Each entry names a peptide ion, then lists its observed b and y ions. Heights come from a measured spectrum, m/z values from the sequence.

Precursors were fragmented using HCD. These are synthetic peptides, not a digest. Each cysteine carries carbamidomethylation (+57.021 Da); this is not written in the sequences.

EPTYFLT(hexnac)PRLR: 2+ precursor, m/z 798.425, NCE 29
(175.119,12) [y1]
(541.357,11) [y4]
(634.854,3) [y8++]
(638.282,3) [b5]
(685.377,5) [y9++]
(733.904,100) [y10++]
(845.484,3) [y5]
(958.568,7) [y6]
(1105.636,7) [y7]
(1268.700,2) [y8]
(1421.731,4) [b10]

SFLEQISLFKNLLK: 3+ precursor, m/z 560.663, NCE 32
(147.113,29) [y1]
(235.108,87) [b2]
(260.197,15) [y2]
(348.192,10) [b3]
(373.281,3) [y3]
(381.747,3) [y6++]
(438.289,5) [y7++]
(477.234,3) [b4]
(481.805,9) [y8++]
(487.324,16) [y4]
(538.347,11) [y9++]
(602.377,27) [y10++]
(605.293,2) [b5]
(615.419,19) [y5]
(666.898,62) [y11++]
(718.377,2) [b6]
(723.440,100) [y12++]
(762.487,32) [y6]
(796.974,2) [y13++]
(875.571,17) [y7]
(962.603,83) [y8]
(1075.687,33) [y9]
(1203.746,10) [y10]
(1332.789,2) [y11]

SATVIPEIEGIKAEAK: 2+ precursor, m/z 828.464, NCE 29
(159.076,1) [b2]
(218.150,3) [y2]
(260.124,10) [b3]
(359.193,40) [b4]
(418.230,1) [y4]
(472.277,11) [b5]
(546.325,3) [y5]
(592.830,26) [y11++]
(649.372,9) [y12++]
(698.906,1) [y13++]
(716.430,4) [y7]
(749.430,2) [y14++]
(845.473,4) [y8]
(958.557,3) [y9]
(1087.599,2) [y10]
(1184.652,100) [y11]
(1297.736,10) [y12]
(1396.805,1) [y13]

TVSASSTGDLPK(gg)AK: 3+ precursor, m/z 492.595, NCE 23
(147.113,2) [y1]
(201.123,35) [b2]
(218.150,3) [y2]
(279.174,18) [y4++]
(288.155,2) [b3]
(335.716,3) [y5++]
(359.193,1) [b4]
(421.740,2) [y7++]
(446.225,2) [b5]
(460.288,3) [y3]
(472.264,2) [y8++]
(515.780,4) [y9++]
(533.257,1) [b6]
(557.341,74) [y4]
(559.296,16) [y10++]
(594.815,5) [y11++]
(629.817,6) [b12++]
(634.304,1) [b7]
(638.331,100) [y12++]
(670.425,7) [y5]
(687.865,3) [y13++]
(691.326,1) [b8]
(785.452,6) [y6]
(806.353,23) [b9]
(842.473,17) [y7]
(943.521,7) [y8]
(1030.553,3) [y9]
(1117.585,3) [y10]

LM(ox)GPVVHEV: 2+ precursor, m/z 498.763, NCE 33
(118.086,2) [y1]
(247.129,4) [y2]
(261.127,23) [b2]
(318.148,8) [b3]
(340.192,8) [y6++]
(368.703,1) [y7++]
(375.702,6) [b7++]
(384.188,100) [y3]
(440.223,2) [b8++]
(442.221,9) [y8++]
(483.256,32) [y4]
(514.269,3) [b5]
(582.325,7) [y5]
(613.338,6) [b6]
(679.377,23) [y6]
(736.399,76) [y7]
(750.397,2) [b7]
(883.434,19) [y8]

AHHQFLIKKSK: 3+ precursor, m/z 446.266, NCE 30
(147.113,3) [y1]
(209.103,92) [b2]
(234.145,23) [y2]
(237.614,6) [b4++]
(302.213,8) [y5++]
(311.148,20) [b5++]
(346.162,17) [b3]
(362.240,28) [y3]
(367.690,8) [b6++]
(474.221,15) [b4]
(490.335,37) [y4]
(496.319,6) [y8++]
(564.848,100) [y9++]
(603.419,40) [y5]
(621.289,29) [b5]
(716.503,14) [y6]
(734.373,15) [b6]
(847.457,10) [b7]
(863.571,17) [y7]
(991.630,6) [y8]

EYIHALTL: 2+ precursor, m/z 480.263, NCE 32
(132.102,100) [y1]
(233.150,58) [y2]
(293.113,8) [b2]
(543.256,19) [b4]
(614.293,49) [b5]
(667.414,4) [y6]
(727.377,20) [b6]
(828.425,12) [b7]

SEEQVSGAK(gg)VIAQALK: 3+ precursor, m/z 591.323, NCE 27
(147.113,13) [y1]
(217.082,90) [b2]
(260.197,8) [y2]
(322.211,6) [y6++]
(331.234,13) [y3]
(346.124,20) [b3]
(371.745,3) [y7++]
(459.293,13) [y4]
(474.183,21) [b4]
(492.814,27) [y8++]
(515.744,8) [b9++]
(528.332,10) [y9++]
(530.330,73) [y5]
(556.843,20) [y10++]
(565.278,3) [b10++]
(573.251,19) [b5]
(600.359,66) [y11++]
(643.414,95) [y6]
(649.893,49) [y12++]
(660.284,6) [b6]
(713.922,22) [y13++]
(717.305,2) [b7]
(742.482,67) [y7]
(756.886,2) [b14++]
(778.444,100) [y14++]
(788.342,13) [b8]
(842.965,7) [y15++]
(984.620,11) [y8]
(1030.480,9) [b9]
(1055.657,4) [y9]
(1112.679,11) [y10]
(1129.548,7) [b10]
(1199.711,19) [y11]
(1298.779,5) [y12]

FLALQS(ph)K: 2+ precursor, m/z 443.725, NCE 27
(147.113,7) [y1]
(261.160,56) [b2]
(314.111,6) [y2]
(332.197,9) [b3]
(442.170,3) [y3]
(555.254,14) [y4]
(626.291,100) [y5]
(739.375,17) [y6]

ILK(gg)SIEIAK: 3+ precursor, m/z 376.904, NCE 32
(147.113,68) [y1]
(166.121,1) [y3++]
(218.150,100) [y2]
(227.175,24) [b2]
(235.160,3) [b3++]
(331.234,47) [y3]
(451.769,5) [y7++]
(460.277,65) [y4]
(469.313,6) [b3]
(508.311,6) [y8++]
(556.345,7) [b4]
(573.361,22) [y5]
(660.393,86) [y6]
(669.429,1) [b5]
(798.472,3) [b6]
(902.531,6) [y7]

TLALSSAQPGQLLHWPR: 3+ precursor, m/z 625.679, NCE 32
(175.119,5) [y1]
(215.139,77) [b2]
(272.172,29) [y2]
(286.176,52) [b3]
(399.260,4) [b4]
(458.251,22) [y3]
(503.783,3) [y8++]
(552.309,58) [y9++]
(595.310,18) [y4]
(616.338,5) [y10++]
(651.857,6) [y11++]
(695.373,15) [y12++]
(708.394,12) [y5]
(709.394,4) [b14++]
(738.889,36) [y13++]
(795.431,14) [y14++]
(821.478,11) [y6]
(830.950,32) [y15++]
(850.960,4) [b16++]
(949.537,2) [y7]
(1006.558,8) [y8]
(1103.611,100) [y9]
(1231.669,6) [y10]
(1302.707,3) [y11]
(1389.739,3) [y12]

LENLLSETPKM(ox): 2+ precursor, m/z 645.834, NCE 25
(166.053,11) [y1]
(243.134,34) [b2]
(294.148,5) [y2]
(357.177,51) [b3]
(391.201,54) [y3]
(470.261,42) [b4]
(492.249,22) [y4]
(524.771,6) [y9++]
(583.345,20) [b5]
(589.292,3) [y10++]
(621.291,18) [y5]
(670.377,4) [b6]
(708.323,100) [y6]
(799.420,3) [b7]
(821.407,71) [y7]
(900.467,7) [b8]
(934.491,14) [y8]
(1048.534,36) [y9]
(1125.615,2) [b10]
(1177.577,5) [y10]